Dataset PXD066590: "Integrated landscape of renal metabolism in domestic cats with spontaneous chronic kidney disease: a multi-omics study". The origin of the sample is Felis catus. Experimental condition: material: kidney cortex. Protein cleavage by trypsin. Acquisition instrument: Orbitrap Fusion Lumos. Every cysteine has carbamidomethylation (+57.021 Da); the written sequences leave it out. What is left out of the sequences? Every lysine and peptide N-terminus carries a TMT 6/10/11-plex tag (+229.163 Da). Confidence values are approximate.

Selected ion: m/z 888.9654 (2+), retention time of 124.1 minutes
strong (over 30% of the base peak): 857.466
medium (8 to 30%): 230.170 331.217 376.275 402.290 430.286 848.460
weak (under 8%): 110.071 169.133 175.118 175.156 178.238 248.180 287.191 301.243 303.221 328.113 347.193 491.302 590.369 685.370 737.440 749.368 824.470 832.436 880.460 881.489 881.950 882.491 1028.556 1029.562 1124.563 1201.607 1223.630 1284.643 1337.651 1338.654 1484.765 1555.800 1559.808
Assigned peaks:
y1 +K	376.275
y2 +D	491.302
y3 +V	590.369
y4 +F	737.440
y5 +S	824.470
y6 +G	881.489
y7 +F	1028.556
b1 +T	331.217
b2 +V	430.286
b5 +M(ox)GD	749.368
b5-CH4SO	685.370
b6-CH4SO	832.436
b11-CH4SO	1337.651
a1	303.221
a2	402.290
intact tag	230.170
y7 13C	1029.562
Call: TVM(ox)GDFGSFVDK, 0.99
Modified residues: oxidation on M3
Calculated monoisotopic mass: 1775.9170 Da
Precursor error: -0.4 ppm
Protein: Albumin (ALB, P49064)
Residues: 570-581
Species: Felis catus
Neutral mass: 1775.916 Da